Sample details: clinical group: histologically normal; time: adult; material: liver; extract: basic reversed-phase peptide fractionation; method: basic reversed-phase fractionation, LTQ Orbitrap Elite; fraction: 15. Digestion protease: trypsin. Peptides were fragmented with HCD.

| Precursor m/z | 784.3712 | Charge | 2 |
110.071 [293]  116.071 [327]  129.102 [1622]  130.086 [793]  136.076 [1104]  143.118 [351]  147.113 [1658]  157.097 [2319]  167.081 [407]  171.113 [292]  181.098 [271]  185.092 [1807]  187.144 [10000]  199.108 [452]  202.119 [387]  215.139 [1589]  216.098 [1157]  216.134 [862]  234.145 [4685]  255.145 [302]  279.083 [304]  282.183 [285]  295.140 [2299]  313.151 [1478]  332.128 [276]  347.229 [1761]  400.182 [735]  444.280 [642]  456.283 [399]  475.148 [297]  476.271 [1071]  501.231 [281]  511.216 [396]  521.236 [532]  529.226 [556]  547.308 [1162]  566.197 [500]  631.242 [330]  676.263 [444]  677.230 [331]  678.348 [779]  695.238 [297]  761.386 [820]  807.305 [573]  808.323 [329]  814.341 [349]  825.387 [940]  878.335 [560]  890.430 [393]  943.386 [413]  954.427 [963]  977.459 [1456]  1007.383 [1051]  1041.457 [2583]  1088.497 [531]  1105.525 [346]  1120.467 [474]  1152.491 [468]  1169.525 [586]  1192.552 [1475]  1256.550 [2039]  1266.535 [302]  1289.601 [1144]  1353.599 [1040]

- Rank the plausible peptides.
  TLPSQSEM[Oxidation]MAEISK [95%]

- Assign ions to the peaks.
  a2: 187.14
y2: 234.15
y9: 1041.46
PS-CO internal: 157.10
PSQ-H2O internal: 295.14
y11: 1256.55
PS internal: 185.09
y3: 347.23
y1: 147.11
y1-H2O: 129.10
b2: 215.14
PSQ internal: 313.15
y11-CH4SO: 1192.55
y9-CH4SO: 977.46
y5: 547.31
SQ internal: 216.10
y12-CH4SO: 1289.60
y4: 476.27
y12: 1353.60
y8: 954.43
y7: 825.39
y2-H2O: 216.13
y7-CH4SO: 761.39
y1-NH3: 130.09
y6: 678.35
PSQS internal: 400.18
y10: 1169.53
PSQSE internal: 529.23
y9(2+): 521.24
y10-NH3: 1152.49
PSQSEM[Oxidation] internal: 676.26
PS-H2O internal: 167.08
y8-CH4SO: 890.43
y10-CH4SO: 1105.53
M[Oxidation]M internal: 279.08
MAE internal: 332.13

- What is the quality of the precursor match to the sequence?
  A theoretical m/z of 784.3707 puts the error at +0.6 ppm.

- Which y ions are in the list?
  y1, y2, y3, y4, y5, y6, y7, y8, y9, y10, y11 and y12.